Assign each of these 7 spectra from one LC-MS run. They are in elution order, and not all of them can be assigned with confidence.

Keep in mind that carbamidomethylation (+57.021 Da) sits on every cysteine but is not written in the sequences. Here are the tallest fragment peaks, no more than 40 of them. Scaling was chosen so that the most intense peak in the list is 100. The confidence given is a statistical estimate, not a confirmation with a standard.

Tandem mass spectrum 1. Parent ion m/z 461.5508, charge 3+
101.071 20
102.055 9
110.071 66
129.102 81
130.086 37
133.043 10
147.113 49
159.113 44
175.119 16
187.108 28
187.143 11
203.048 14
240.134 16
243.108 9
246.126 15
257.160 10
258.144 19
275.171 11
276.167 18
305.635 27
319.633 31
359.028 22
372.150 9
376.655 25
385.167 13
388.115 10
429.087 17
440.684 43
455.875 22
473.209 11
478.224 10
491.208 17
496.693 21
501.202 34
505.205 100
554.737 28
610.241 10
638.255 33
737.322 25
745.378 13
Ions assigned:
| m/z | ion |
|---|---|
| 147.113 | y1 +K |
| 275.171 | y2 +Q |
| 745.378 | y6 |
| 388.115 | b3 +M[Oxidation]EE[Dehydrated] |
| 501.202 | b4 +L |
| 638.255 | b5 +H |
| 319.633 | b5(2+) |
| 376.655 | b6(2+) +N |
| 440.684 | b7(2+) +Q |
| 505.205 | b8(2+) +E |
| 554.737 | b9(2+) +V |
| 129.102 | y1-18 |
| 130.086 | y1-17 |
| 257.160 | y2-18 |
| 258.144 | y2-17 |
| 496.693 | b8-17(2+) |
| 473.209 | a4 |
| 455.875 | precursor-17(3+) |
| 243.108 | internal NQ |
| 372.150 | internal NQE |
| 101.071 | immonium Q |
| 102.055 | immonium E |
| 110.071 | immonium H |
Likeliest peptide: M[Oxidation]EE[Dehydrated]LHNQEVQK [0.45]; else M[Oxidation]E[Dehydrated]ELHNQEVQK [0.45]
The peaks do not settle the modification site.

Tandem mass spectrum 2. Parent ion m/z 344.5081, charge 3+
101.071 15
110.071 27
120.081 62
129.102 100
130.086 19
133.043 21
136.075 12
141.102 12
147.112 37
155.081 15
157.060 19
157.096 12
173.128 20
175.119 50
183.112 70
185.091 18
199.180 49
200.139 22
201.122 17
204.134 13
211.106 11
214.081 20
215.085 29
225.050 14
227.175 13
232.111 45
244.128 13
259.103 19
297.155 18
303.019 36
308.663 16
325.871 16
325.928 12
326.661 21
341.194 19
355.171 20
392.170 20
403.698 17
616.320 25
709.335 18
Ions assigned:
| m/z | ion |
|---|---|
| 147.112 | y1 +K |
| 204.134 | y2 +G |
| 341.194 | y3 +H |
| 616.320 | y5 +FQ |
| 308.663 | y5(2+) |
| 129.102 | y1-18 |
| 130.086 | y1-17 |
| 133.043 | a1 |
| 232.111 | a2 |
| 101.071 | immonium Q |
| 110.071 | immonium H |
| 120.081 | immonium F |
Likeliest peptide: CVGVFQHGK [0.98]
Molecular formula: C45H70N14O12S | Share of listed intensity explained: 39% | Bond coverage: 4 of 8 | Stretches of unproven order: C1-V4, F5-Q6

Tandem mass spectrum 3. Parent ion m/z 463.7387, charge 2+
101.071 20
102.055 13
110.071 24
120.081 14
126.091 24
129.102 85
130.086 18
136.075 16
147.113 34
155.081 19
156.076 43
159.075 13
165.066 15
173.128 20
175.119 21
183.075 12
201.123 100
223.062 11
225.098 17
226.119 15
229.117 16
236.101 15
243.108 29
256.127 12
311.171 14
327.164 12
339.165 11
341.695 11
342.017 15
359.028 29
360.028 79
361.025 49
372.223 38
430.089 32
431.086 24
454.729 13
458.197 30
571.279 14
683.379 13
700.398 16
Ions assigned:
| m/z | ion |
|---|---|
| 156.076 | y1 +H |
| 458.197 | y4 +SQS |
| 571.279 | y5 +L |
| 243.108 | b2 +QN |
| 225.098 | b2-18 |
| 339.165 | b3-17 |
| 101.071 | a1 |
| 454.729 | precursor-18(2+) |
| 110.071 | immonium H |
Likeliest peptide: QNLLSQSH [0.98]
Molecular formula: C38H63N13O14 | Share of listed intensity explained: 20% | Bond coverage: 4 of 7 | Stretches of unproven order: Q1-N2, S5-S7

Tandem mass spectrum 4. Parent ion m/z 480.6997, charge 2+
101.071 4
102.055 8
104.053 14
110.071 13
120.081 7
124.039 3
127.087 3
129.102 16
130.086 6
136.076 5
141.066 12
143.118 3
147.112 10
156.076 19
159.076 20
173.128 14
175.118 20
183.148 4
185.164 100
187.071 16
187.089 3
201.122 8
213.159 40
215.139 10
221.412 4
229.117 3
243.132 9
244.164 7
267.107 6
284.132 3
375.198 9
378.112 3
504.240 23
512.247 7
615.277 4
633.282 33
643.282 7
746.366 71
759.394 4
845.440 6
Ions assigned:
| m/z | ion |
|---|---|
| 156.076 | y1 +H |
| 284.132 | y2 +Q |
| 512.247 | y4 +DL |
| 643.282 | y5 +M |
| 187.071 | b2 +GE |
| 267.107 | y2-17 |
| 159.076 | a2 |
| 101.071 | immonium Q |
| 102.055 | immonium E |
| 104.053 | immonium M |
| 110.071 | immonium H |
Likeliest peptide: GEMMDLQH [0.80]; else anything else [0.20]

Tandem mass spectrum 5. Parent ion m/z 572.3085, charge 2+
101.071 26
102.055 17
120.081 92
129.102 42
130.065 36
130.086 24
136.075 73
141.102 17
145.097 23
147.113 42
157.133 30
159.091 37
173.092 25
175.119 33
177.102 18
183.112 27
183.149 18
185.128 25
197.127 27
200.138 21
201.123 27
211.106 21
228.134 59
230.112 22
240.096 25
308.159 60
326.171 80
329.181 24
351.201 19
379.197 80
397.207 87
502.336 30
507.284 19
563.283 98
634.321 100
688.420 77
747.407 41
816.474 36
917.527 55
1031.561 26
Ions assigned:
| m/z | ion |
|---|---|
| 147.113 | y1 +K |
| 379.197 | y3 +TM |
| 563.283 | y5 +PS |
| 634.321 | y6 +A |
| 747.407 | y7 +L |
| 326.171 | b3 +EIT[Dehydrated] |
| 397.207 | b4 +A |
| 129.102 | y1-18 |
| 130.086 | y1-17 |
| 308.159 | b3-18 |
| 102.055 | a1 |
Likeliest peptide: EIT[Dehydrated]ALAPSTMK [0.50]; else E[Dehydrated]ITALAPSTMK [0.40]
The peaks do not settle the modification site.

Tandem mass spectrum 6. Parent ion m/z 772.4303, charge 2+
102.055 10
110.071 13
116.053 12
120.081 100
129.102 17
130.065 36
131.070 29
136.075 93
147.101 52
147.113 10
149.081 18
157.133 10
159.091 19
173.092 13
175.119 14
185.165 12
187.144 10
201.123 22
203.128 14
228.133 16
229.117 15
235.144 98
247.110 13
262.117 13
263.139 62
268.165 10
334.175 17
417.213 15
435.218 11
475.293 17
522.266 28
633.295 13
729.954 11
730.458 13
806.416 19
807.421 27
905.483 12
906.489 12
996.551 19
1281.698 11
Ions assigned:
| m/z | ion |
|---|---|
| 475.293 | y4 |
| 996.551 | y9 |
| 1281.698 | y12 +ATL |
| 263.139 | b2 +YV |
| 334.175 | b3 +A |
| 435.218 | b4 +T |
| 417.213 | b4-18 |
| 235.144 | a2 |
| 173.092 | internal AT |
| 201.123 | internal VE-28 |
| 229.117 | internal VE |
| 102.055 | immonium E |
| 110.071 | immonium H |
| 120.081 | immonium F |
| 136.075 | immonium Y |
Likeliest peptide: YVATLGVEVHPLVF [0.70]; else anything else [0.30]

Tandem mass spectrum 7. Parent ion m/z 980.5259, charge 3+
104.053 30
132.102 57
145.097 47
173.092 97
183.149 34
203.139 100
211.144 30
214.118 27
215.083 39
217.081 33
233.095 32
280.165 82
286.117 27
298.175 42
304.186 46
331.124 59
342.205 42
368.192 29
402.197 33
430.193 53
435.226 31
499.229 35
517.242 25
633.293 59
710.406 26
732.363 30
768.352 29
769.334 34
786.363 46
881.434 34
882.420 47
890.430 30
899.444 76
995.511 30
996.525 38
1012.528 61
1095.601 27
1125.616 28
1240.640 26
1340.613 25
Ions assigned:
| m/z | ion |
|---|---|
| 132.102 | y1 +L |
| 203.139 | y2 +A |
| 304.186 | y3 +T |
| 435.226 | y4 +M |
| 217.081 | b2 +SE |
| 331.124 | b3 +N |
| 430.193 | b4 +V |
| 786.363 | b7 +QDL |
| 899.444 | b8 +L |
| 1012.528 | b9 +L |
| 1125.616 | b10 +L |
| 1240.640 | b11 +D |
| 768.352 | b7-18 |
| 769.334 | b7-17 |
| 881.434 | b8-18 |
| 882.420 | b8-17 |
| 995.511 | b9-17 |
| 402.197 | a4 |
| 145.097 | internal TA-28 |
| 173.092 | internal TA |
| 183.149 | internal PL-28 |
| 211.144 | internal PL |
| 214.118 | internal NV |
| 215.083 | internal MT-18 |
| 233.095 | internal MT |
| 280.165 | internal PLS-18 |
| 298.175 | internal PLS |
| 104.053 | immonium M |
Likeliest peptide: SENVQDLLLLDVAPLSLGLETAGGVMTAL [0.90]
Molecular formula: C129H219N31O44S | Share of listed intensity explained: 77% | Bond coverage: 12 of 28 | Stretches of unproven order: S1-E2, Q5-L7, V12-V25

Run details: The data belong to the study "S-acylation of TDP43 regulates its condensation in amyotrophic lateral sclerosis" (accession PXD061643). The sample was sourced from Homo sapiens. Experimental condition: strain: SH-SY5Y; material: cells; genotype: TurboID-TDP43 C244A mutant; extract: streptavidin pull-down. Digest: trypsin. For these measurements the instrument was Q Exactive and fragmentation was done by HCD.